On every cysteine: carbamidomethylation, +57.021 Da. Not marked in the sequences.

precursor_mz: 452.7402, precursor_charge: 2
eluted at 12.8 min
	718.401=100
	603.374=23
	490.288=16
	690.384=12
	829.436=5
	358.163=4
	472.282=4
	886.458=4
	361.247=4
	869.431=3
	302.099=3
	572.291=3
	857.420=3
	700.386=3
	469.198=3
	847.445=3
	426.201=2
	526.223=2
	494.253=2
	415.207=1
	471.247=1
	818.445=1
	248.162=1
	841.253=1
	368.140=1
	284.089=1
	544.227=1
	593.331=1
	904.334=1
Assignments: 248.16: y2, 284.09: b3-H2O, 302.10: b3, 358.16: int. EDI, 361.25: y3, 471.25: int. DIEL, 472.28: y4-H2O, 490.29: y4, 544.23: b5, 603.37: y5, 700.39: y6-H2O, 718.40: y6, 829.44: y7-H2O, 847.45: y7
Potential peptides:
1) GEDIELTK - 0.99
PTMs: none; Elemental formula: C38H65N9O16; Explained intensity: 80%; Cleavages seen: 6 of 7; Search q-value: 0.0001; Measured neutral mass: 903.466 Da

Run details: The sample derives from Phytophthora nicotianae. The enzyme used for digestion was trypsin. Spectra were acquired on timsTOF Pro.